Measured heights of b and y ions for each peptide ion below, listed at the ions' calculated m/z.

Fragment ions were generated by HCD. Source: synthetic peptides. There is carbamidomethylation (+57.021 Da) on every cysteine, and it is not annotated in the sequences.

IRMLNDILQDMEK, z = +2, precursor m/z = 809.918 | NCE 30
147.113 : 73 <y1> / 270.192 : 15 <b2> / 276.155 : 48 <y2> / 407.196 : 56 <y3> / 428.739 : 4 <b7(2+)> / 514.317 : 6 <b4> / 522.223 : 45 <y4> / 549.310 : 4 <b9(2+)> / 606.824 : 32 <b10(2+)> / 628.360 : 12 <b5>
650.281 : 31 <y5> / 743.387 : 100 <b6> / 763.365 : 28 <y6> / 856.471 : 66 <b7> / 876.450 : 46 <y7> / 969.555 : 50 <b8> / 991.477 : 6 <y8> / 1097.614 : 45 <b9> / 1212.641 : 97 <b10> / 1343.681 : 28 <b11>
1349.644 : 11 <y11> / 1472.724 : 46 <b12>

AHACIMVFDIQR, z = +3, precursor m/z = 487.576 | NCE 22
175.119 : 4 <y1> / 208.634 : 1 <y3(2+)> / 266.148 : 4 <y4(2+)> / 277.131 : 4 <b5(2+)> / 303.178 : 6 <y2> / 339.682 : 30 <y5(2+)> / 342.651 : 19 <b6(2+)> / 389.216 : 9 <y6(2+)> / 392.186 : 11 <b7(2+)> / 416.262 : 21 <y3>
440.171 : 7 <b4> / 531.289 : 51 <y4> / 553.255 : 58 <b5> / 678.357 : 100 <y5> / 684.296 : 67 <b6> / 777.425 : 47 <y6> / 783.364 : 40 <b7> / 908.466 : 5 <y7> / 1045.459 : 4 <b9>

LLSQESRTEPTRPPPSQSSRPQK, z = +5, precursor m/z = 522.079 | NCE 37
147.113 : 26 <y1> / 227.175 : 24 <b2> / 351.698 : 11 <y6(2+)> / 372.224 : 11 <y3> / 521.618 : 11 <y14(3+)> / 522.770 : 17 <b9(2+)> / 556.296 : 13 <y10(2+)> / 598.315 : 9 <y16(3+)> / 604.823 : 18 <y11(2+)> / 615.357 : 28 <y5>
679.359 : 30 <y18(3+)> / 702.389 : 100 <y6> / 722.373 : 89 <y19(3+)> / 733.397 : 13 <y13(2+)> / 748.397 : 14 <b13(2+)> / 765.060 : 42 <y20(3+)> / 781.924 : 36 <y14(2+)> / 794.070 : 94 <y21(3+)> / 830.448 : 20 <y7> / 917.480 : 20 <y8>